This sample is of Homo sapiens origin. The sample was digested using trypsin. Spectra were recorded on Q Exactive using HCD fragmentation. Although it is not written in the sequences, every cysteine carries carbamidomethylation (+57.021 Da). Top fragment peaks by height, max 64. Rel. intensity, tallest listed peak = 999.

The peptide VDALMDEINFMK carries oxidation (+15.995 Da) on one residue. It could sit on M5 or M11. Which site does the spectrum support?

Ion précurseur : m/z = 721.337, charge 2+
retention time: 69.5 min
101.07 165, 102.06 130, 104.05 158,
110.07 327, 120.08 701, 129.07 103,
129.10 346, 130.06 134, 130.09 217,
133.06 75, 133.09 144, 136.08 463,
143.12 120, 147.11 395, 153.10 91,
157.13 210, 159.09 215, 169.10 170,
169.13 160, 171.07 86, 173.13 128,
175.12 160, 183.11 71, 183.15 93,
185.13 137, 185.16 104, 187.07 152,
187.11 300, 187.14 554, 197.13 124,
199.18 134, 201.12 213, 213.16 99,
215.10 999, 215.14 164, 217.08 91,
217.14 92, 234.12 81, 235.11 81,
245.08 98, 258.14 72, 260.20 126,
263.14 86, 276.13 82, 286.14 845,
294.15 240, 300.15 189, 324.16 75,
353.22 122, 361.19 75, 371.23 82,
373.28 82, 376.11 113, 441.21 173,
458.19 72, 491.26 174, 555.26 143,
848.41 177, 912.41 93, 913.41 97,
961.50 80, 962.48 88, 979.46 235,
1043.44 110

The modification is located at M11, i.e. VDALMDEINFM[Oxidation]K. y2 at 294.15, y3 at 441.21 and y4 at 555.26 can be explained by M11 but not by M5.

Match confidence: 0.99
Labelled peaks:
147.11,y1
294.15,y2
441.21,y3
555.26,y4
912.41,y7
1043.44,y8
215.10,b2
286.14,b3
129.10,y1-H2O
130.09,y1-NH3
276.13,y2-H2O
491.26,y4-CH4SO
848.41,y7-CH4SO
187.11,a2
258.14,a3
300.15,internal DAL
376.11,internal MDE
102.06,imm E
104.05,imm M
120.08,imm F
913.41,y7 M+1